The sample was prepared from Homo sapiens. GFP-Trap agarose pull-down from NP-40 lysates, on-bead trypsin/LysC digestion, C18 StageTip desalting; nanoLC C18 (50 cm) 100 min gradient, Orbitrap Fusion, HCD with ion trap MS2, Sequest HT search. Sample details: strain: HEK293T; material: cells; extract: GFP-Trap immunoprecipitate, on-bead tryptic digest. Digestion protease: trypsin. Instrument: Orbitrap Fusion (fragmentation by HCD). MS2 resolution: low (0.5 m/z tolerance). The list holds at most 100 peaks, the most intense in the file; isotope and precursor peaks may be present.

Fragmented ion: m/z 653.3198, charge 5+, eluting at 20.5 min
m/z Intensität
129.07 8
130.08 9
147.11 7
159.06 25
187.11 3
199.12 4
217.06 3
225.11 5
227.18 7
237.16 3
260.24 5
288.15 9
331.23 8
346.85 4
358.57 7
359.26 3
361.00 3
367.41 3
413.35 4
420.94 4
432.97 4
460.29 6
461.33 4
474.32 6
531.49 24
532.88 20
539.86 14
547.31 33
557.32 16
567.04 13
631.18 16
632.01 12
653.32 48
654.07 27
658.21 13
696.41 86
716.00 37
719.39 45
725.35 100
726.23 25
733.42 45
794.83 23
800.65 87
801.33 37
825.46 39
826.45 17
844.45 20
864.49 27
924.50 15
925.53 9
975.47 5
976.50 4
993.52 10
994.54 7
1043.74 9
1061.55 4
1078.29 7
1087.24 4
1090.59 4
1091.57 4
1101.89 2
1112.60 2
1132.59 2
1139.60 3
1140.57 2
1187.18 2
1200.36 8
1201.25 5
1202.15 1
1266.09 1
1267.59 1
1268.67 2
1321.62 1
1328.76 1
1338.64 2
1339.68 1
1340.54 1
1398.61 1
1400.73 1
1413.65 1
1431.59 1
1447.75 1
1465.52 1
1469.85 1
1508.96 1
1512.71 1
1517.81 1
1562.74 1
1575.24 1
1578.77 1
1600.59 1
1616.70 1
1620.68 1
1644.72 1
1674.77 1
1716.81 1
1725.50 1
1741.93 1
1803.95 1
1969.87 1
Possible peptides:
1. SHIRTDDVHAKDNTRPGANSPEMWSEAIK	0.99
Formula: C137H216N44O47S
Theoretical neutral mass: 3261.5585 Da
Matched intensity: 63%
Protein: ATP-dependent RNA helicase DDX1 (DDX1, Q92499)
Location: 462-490
Species: Homo sapiens
Stretches of unproven order: S1-H2, I3-D7, D12-A18
Ion assignments:
- 725.35: b20+++
- 800.65: b22+++
- 696.41: b19+++
- 733.42: y6+
- 825.46: b7+
- 547.31: y5+
- 864.49: y7+
- 159.06: imm. W
- 531.49: b9++
- 844.45: b23+++
- 826.45: b7+ 13C
- 631.18: b11++
- 924.50: b8+
- 658.21: b18+++
- 567.04: b10++
- 993.52: y8+
- 130.08: y1-NH3+
- 925.53: b8+ 13C
- 1043.74: b19++
- 1200.36: b22++
- 331.23: y3+
- 129.07: y1-H2O+
- 147.11: y1+
- 994.54: y8+ 13C
- 1078.29: b20-H2O++
- 460.29: y4+
- 225.11: b2+
- 260.24: y2+
- 975.47: y8-H2O+
- 1061.55: b9+
- 413.35: b7++
- 1090.59: y9+
- 1087.24: b20++
- 432.97: y7++
- 367.41: y6++
- 1132.59: b10+